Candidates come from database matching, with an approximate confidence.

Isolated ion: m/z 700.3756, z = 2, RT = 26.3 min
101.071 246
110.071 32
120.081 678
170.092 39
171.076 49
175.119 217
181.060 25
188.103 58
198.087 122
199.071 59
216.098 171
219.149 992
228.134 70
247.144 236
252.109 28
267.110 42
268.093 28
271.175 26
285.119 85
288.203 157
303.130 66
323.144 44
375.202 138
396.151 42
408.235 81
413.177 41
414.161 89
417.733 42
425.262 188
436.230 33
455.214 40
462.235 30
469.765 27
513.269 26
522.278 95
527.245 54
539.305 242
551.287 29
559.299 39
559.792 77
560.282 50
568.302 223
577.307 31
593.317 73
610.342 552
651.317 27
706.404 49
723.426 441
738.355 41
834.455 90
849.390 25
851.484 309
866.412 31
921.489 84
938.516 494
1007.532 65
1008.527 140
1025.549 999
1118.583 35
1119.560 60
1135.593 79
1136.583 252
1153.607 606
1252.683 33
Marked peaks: y1 175.119, y2 288.203, y3 425.262, y4 539.305, y5 610.342, y6 723.426, y7 851.484, y8 938.516, y8^2+ 469.765, y9 1025.549, y10 1153.607, y10^2+ 577.307, y11 1252.683, b2 247.144, b3 375.202, b4 462.235, y2-17 271.175, y3-17 408.235, y4-17 522.278, y5-17 593.317, y6-17 706.404, y7-17 834.455, y7-17^2+ 417.733, y8-17 921.489, y9-18 1007.532, y9-17 1008.527, y10-18 1135.593, y10-17 1136.583, y10-18^2+ 568.302, a2 219.149, internal QS-28 188.103, internal QS-18 198.087, internal QS 216.098, internal VQ 228.134, internal NH 252.109, internal QSS-18 285.119, internal QSS 303.130, internal ANH 323.144, internal LANH 436.230, Imm-Q 101.071, Imm-H 110.071, Imm-F 120.081
Candidate peptides:
  FVQSSQLANHIR (prob. 99%)
Modifications: none | Molecular formula: C61H98N20O18 | Precursor error: -0.1 ppm | Precursor neutral mass: 1398.737 Da | Stretches of unproven order: none

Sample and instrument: Recorded for this sample: run type: standard. Ions fragmented via HCD. The peptides are synthetic standards.